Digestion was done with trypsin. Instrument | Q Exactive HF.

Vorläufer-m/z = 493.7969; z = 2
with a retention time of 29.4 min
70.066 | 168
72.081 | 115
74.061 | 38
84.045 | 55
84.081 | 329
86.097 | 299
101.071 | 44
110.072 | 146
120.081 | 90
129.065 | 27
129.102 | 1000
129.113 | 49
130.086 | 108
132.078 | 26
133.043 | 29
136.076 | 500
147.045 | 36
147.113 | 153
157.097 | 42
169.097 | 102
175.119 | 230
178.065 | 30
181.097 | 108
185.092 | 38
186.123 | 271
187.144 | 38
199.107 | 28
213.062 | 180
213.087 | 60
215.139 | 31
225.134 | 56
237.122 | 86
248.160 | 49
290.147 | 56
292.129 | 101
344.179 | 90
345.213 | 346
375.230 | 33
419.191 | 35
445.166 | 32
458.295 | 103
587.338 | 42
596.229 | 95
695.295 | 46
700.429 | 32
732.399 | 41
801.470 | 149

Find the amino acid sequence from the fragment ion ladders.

Neutral mass 985.579 Da (precursor m/z 493.7969, 2+).

y series | from C-terminus | start H2O + H+ (19.018):
y1 147.113: +128.095 = K
y2 248.160: +101.047 = T
y3 345.213: +97.053 = P
y4 458.295: +113.082 = L/I
y5 587.338: +129.043 = E
y6 700.429: +113.091 = L/I
y7 801.470: +101.041 = T
Last y -> MH+ (whole peptide): 185.12 = possibly G + K

Result: {185.12}TLELPTK, incomplete where a mass is shown. I and L are not distinguished.

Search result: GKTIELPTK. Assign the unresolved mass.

185.12 Da is GK, whose residues add up to 185.116.
Total: 985.581 Da calculated, 985.579 Da from the precursor.

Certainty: almost certain
Fragment annotation:
70.066	imm(P)
74.061	imm(T)
84.045	imm(E-H2O)
84.081	imm(K-NH3)
86.097	imm(L/I)
129.102	y1-H2O
130.086	y1-NH3
147.113	y1
169.097	b2-NH3
186.123	b2
248.160	y2
344.179	TIE internal
345.213	y3
458.295	y4
587.338	y5
700.429	y6
801.470	y7